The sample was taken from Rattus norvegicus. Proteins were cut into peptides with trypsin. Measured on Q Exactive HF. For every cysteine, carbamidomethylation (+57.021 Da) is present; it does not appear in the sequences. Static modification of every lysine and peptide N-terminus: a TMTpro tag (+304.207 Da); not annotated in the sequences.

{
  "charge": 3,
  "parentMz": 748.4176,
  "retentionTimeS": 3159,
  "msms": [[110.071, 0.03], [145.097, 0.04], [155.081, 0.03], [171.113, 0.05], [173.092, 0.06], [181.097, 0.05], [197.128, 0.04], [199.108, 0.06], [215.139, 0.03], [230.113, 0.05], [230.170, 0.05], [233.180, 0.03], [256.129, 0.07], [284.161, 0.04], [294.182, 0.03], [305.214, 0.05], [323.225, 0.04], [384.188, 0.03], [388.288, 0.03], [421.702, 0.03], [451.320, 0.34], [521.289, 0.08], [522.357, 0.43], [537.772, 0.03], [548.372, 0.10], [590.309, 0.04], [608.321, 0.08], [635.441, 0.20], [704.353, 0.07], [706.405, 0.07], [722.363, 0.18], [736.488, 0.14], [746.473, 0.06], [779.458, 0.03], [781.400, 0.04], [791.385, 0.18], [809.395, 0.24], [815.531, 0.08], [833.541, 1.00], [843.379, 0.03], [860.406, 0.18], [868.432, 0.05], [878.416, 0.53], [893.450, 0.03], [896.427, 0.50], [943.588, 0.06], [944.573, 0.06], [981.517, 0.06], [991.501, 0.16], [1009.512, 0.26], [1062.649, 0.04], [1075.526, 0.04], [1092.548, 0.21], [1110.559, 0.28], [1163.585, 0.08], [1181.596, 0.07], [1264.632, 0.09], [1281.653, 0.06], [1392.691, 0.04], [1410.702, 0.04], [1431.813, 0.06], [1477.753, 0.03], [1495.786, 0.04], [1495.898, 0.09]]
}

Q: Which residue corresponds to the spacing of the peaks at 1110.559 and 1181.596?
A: Peak-to-peak difference 71.037; matches alanine (A), residue mass 71.037.

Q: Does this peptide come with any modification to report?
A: No, nothing to report.

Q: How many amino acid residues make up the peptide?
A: Residue count: 16.

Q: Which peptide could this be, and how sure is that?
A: SESNSSITATQPTLAK
ID confidence: 0.99

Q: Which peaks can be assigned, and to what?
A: [(145.097, "int(TA-CO)"), (155.081, "int(TA-H2O)"), (171.113, "int(PT-CO)"), (173.092, "int(TA)"), (181.097, "int(PT-H2O)"), (197.128, "int(IT-H2O)"), (199.108, "int(PT)"), (215.139, "int(IT)"), (230.113, "int(TQ)"), (305.214, "tag ion"), (451.320, "y1"), (521.289, "b2"), (522.357, "y2"), (590.309, "b3-H2O"), (608.321, "b3"), (635.441, "y3"), (704.353, "b4-H2O"), (722.363, "b4"), (736.488, "y4"), (781.400, "a5"), (791.385, "b5-H2O"), (809.395, "b5"), (815.531, "y5-H2O"), (833.541, "y5"), (868.432, "a6"), (878.416, "b6-H2O"), (896.427, "b6"), (943.588, "y6-H2O"), (944.573, "y6-NH3"), (981.517, "a7"), (991.501, "b7-H2O"), (1009.512, "b7"), (1062.649, "y7"), (1092.548, "b8-H2O"), (1110.559, "b8"), (1163.585, "b9-H2O"), (1181.596, "b9"), (1264.632, "b10-H2O"), (1392.691, "b11-H2O"), (1410.702, "b11")]

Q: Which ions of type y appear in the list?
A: y1, y2, y3, y4, y5 and y7.

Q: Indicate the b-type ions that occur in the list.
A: b2, b3, b4, b5, b6, b7, b8, b9 and b11.